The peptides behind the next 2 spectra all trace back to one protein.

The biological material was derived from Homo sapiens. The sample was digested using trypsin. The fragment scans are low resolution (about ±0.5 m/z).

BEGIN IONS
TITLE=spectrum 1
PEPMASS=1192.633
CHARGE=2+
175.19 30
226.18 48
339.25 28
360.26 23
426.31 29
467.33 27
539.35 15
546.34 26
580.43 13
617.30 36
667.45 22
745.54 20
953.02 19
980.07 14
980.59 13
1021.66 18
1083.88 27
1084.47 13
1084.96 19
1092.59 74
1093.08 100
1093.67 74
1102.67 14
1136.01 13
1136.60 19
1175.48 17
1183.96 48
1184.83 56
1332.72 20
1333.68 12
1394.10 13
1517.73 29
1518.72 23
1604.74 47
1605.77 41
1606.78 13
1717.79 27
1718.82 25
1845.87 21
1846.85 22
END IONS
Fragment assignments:
175.19 y1 +R
360.26 y3 +GK
546.34 y5 +GE
617.30 y6 +A
745.54 y7 +K
1102.67 y10 +QTQ
1332.72 y12 +TE
1517.73 y14 +GQ
1604.74 y15 +S
1717.79 y16 +L
1845.87 y17 +Q
980.07 y18²⁺ +I
1092.59 y20²⁺ +PQ
1136.01 y21²⁺ +S
426.31 b4
539.35 b5 +I
667.45 b6 +Q
1083.88 y20-H2O²⁺
1183.96 prec-H2O²⁺
1333.68 y12 iso1
1518.72 y14 iso1
1605.77 y15 iso1
1718.82 y16 iso1
1846.85 y17 iso1
Putative peptide: ISPQIQLSGQTEQTQKAGEGKR
Estimated confidence: firm

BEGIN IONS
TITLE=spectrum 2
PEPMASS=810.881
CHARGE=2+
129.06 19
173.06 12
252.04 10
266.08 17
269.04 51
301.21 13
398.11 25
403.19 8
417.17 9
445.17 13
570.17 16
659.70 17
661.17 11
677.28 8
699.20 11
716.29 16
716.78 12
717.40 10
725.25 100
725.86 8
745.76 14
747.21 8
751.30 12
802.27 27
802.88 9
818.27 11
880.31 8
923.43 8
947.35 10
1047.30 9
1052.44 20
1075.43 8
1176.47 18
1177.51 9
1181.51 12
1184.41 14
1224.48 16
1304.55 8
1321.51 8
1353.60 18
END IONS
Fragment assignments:
417.17 y3 +QNR
747.21 y6 +TND
818.27 y7 +A
947.35 y8 +E
1075.43 y9 +Q
1176.47 y10 +T
716.78 y12²⁺ +KQ
445.17 b4
1177.51 y10 iso1
Putative peptide: TSKQTQEATNDQNR
Estimated confidence: firm

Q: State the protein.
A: Cornulin (CRNN, Q9UBG3).

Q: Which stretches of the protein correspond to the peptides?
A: ISPQIQLSGQTEQTQKAGEGKR (179-200), TSKQTQEATNDQNR (253-266).

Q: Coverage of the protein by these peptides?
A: Sequence coverage is 7% (36 of 495 residues).